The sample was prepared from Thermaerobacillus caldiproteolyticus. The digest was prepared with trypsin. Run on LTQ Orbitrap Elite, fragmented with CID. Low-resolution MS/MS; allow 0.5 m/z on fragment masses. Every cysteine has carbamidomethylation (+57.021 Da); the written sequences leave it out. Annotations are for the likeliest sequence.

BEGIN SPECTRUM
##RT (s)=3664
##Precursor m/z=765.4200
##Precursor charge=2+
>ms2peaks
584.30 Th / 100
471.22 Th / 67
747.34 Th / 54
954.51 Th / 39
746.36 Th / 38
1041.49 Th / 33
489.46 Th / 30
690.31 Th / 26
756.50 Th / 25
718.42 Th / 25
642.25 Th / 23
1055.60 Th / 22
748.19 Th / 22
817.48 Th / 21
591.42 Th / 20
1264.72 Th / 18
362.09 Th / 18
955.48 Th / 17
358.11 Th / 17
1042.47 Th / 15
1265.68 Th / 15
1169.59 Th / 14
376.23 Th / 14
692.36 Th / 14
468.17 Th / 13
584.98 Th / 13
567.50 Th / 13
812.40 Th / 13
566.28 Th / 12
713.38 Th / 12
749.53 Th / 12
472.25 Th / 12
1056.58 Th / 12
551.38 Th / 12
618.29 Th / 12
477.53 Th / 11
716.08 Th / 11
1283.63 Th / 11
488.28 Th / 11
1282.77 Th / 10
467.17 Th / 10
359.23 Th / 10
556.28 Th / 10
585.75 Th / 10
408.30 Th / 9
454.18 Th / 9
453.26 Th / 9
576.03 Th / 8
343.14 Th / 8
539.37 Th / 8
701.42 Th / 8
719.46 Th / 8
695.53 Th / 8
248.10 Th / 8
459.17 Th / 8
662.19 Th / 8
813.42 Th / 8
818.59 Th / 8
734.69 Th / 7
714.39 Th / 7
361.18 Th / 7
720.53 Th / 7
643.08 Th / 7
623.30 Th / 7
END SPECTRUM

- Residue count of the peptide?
  13 residues long.

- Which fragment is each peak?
  y2+ 248.10, y3+ 361.18, y4+ 489.46, y6+ 718.42, y7+ 817.48, y8+ 954.51, y9+ 1055.60, y10++ 584.98, y11+ 1283.63, y12++ 716.08, b3+ 362.09, b6+ 713.38, b7+ 812.40, b9+ 1041.49, b10+ 1169.59, b11+ 1282.77, y6-NH3+ 701.42, b11-H2O+ 1264.72, p-H2O++ 756.50, b6+ iso1 714.39, y6+ iso1 719.46, b7+ iso1 813.42, y7+ iso1 818.59, y8+ iso1 955.48, b9+ iso1 1042.47, y9+ iso1 1056.58

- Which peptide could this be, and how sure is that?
  VFDLTHVNDKITK - 99%

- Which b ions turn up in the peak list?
  b3, b6, b7, b9, b10 and b11.